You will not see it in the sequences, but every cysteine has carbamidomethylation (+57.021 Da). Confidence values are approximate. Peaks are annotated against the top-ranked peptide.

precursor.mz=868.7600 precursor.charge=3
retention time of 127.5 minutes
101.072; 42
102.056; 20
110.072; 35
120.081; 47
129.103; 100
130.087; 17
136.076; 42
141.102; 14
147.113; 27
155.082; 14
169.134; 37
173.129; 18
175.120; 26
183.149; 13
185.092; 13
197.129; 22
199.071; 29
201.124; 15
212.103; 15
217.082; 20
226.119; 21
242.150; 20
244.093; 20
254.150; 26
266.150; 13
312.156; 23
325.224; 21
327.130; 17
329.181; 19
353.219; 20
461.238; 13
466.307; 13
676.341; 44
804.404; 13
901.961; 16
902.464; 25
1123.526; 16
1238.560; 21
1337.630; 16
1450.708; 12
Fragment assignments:
  147.113 y1 +K
  461.238 y4 +DQA
  1123.526 y9
  1238.560 y10 +D
  1337.630 y11 +V
  1450.708 y12 +L
  901.961 y16^2
  217.082 b2 +ES
  129.103 y1-H2O
  130.087 y1-NH3
  201.124 y2-NH3
  329.181 y3-NH3
  199.071 b2-H2O
  312.156 b3-H2O
  102.056 a1
  254.150 PVG internal
  353.219 PVGV internal
  466.307 PVGVL internal
  101.072 Imm-Q
  902.464 y16^2 13C
Call: ESLQDTQPVGVLVDCCKTLDQAK
Confidence in the match: fairly confident, 90%
PTMs: only the fixed ones
Calculated mass: 2603.2571 Da
Share of listed intensity explained: 51%
Bond coverage: 8 of 22
Organism: Homo sapiens
Observed mass: 2603.258 Da
Order not fixed by the main ion series: E1-S2, L3-Q7, P8-V11, C15-L19, D20-A22

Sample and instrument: Sample organism: Homo sapiens. Sample details: material: peripheral blood mononuclear cells; treatment: inflammatory stimulation; extract: nuclear proteins; method: Q Exactive LC-MS/MS. For digestion, trypsin was used. Peptides were fragmented with HCD.